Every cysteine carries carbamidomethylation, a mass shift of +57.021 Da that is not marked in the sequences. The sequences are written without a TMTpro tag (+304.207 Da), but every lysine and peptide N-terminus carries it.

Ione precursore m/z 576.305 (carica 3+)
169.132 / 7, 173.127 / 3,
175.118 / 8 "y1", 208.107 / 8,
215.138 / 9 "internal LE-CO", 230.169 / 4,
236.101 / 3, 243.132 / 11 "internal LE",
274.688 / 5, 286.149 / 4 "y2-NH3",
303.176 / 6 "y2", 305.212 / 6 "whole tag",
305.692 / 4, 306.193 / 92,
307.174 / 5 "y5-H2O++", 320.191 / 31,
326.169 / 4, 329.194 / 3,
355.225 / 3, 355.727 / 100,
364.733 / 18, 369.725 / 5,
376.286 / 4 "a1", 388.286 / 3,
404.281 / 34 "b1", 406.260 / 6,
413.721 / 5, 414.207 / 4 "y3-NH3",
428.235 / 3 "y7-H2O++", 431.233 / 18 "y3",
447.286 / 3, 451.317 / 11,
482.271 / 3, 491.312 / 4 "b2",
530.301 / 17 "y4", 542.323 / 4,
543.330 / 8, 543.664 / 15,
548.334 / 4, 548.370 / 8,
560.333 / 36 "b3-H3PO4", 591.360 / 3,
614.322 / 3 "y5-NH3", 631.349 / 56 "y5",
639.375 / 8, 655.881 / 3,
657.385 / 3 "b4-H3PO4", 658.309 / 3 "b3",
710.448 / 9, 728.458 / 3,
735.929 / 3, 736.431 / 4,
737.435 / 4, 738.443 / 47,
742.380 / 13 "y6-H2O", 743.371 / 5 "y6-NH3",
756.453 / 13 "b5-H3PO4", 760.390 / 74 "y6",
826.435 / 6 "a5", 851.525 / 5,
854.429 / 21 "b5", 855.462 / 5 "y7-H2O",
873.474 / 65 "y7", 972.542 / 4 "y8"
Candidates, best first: {"VSS[Phospho]PVLETVQQR": "99%"}
Calculated mass: 1725.8987 Da
Explained intensity: 50%
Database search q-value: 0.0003
Measured neutral mass: 1725.893 Da
Stretches of unproven order: none

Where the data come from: TMT-labelled peptides enriched for phosphopeptides (pS/pT/pY), fractionated, analysed by LC-MS with a 180 min gradient. Conditions of this sample: fraction: 6. The peptides result from digestion with trypsin. Fragmentation was done with HCD.